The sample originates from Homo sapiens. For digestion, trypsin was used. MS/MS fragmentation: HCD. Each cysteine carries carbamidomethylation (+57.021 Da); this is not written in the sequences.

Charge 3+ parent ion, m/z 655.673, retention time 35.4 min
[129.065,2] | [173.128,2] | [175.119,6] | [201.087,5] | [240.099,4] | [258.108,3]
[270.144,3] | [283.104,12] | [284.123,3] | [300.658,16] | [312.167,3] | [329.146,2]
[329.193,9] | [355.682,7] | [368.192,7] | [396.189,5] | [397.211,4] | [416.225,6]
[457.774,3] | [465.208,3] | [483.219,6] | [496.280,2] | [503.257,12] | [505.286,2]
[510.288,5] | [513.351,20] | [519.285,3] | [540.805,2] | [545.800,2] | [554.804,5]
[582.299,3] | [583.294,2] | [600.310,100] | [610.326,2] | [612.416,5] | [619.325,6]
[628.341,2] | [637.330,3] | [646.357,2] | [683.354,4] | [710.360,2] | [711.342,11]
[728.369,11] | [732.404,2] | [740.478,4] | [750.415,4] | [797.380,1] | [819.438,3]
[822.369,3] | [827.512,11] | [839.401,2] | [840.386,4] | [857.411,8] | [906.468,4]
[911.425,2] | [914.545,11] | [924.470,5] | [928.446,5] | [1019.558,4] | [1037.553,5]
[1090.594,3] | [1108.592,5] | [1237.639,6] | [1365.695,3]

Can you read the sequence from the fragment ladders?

A neutral mass of 1963.997 Da follows from the precursor at m/z 655.673 with charge 3+.

y series, read from the C-terminus, starting from water plus a proton (19.018):
y1 175.119: +156.101 = R
y3 329.193: +154.074 = a gap that could be G + P
y4 416.225: +87.032 = S
y5 503.257: +87.032 = S
y6 600.310: +97.053 = P
y7 728.369: +128.059 = Q
y8 857.411: +129.042 = a mass that would fit E
y9 928.446: +71.035 = A
Gap between the last y ion and the whole peptide (MH+): 1036.56 = a gap, left open

b ladder (N-terminus first), start = proton (1.007):
b ion 637.330: +636.323 = a gap, left open
b ion 750.415: +113.085 = L/I
b ion 924.470: +174.055 = a mass that would fit S + S
b ion 1037.553: +113.083 = L/I
b ion 1108.592: +71.039 = A
b ion 1237.639: +129.047 = a mass that would fit E
b ion 1365.695: +128.056 = Q

What the steps support is <gap 636.323>L<gap 174.055>LA<gap 129.047>QPSS<gap 154.074>R; they leave the rest open. Read L as L or I.

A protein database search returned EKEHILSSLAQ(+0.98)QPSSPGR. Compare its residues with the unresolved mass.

636.323 Da is EKEHI, whose residues add up to 636.323.
174.055 Da is SS, whose residues add up to 174.064.
129.047 Da is Q(+0.98), whose residues add up to 129.043.
154.074 Da is PG, whose residues add up to 154.074.
The peptide's calculated mass is 1963.996 Da.

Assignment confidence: 99%
Peak annotations: 175.119: y1, 201.087: internal AQ(+0.98), 258.108: internal Q(+0.98)Q, 300.658: y6^2+, 312.167: y3-NH3, 329.146: internal AQ(+0.98)Q, 329.193: y3, 355.682: y7-H2O^2+, 416.225: y4, 503.257: y5, 519.285: b9^2+, 545.800: b10-H2O^2+, 554.804: b10^2+, 582.299: y6-H2O, 600.310: y6, 619.325: b11^2+, 637.330: b5, 683.354: b12^2+, 710.360: y7-H2O, 711.342: y7-NH3, 728.369: y7, 732.404: b6-H2O, 750.415: b6, 819.438: b7-H2O, 839.401: y8-H2O, 840.386: y8-NH3, 857.411: y8, 906.468: b8-H2O, 911.425: y9-NH3, 924.470: b8, 928.446: y9, 1019.558: b9-H2O, 1037.553: b9, 1090.594: b10-H2O, 1108.592: b10, 1237.639: b11, 1365.695: b12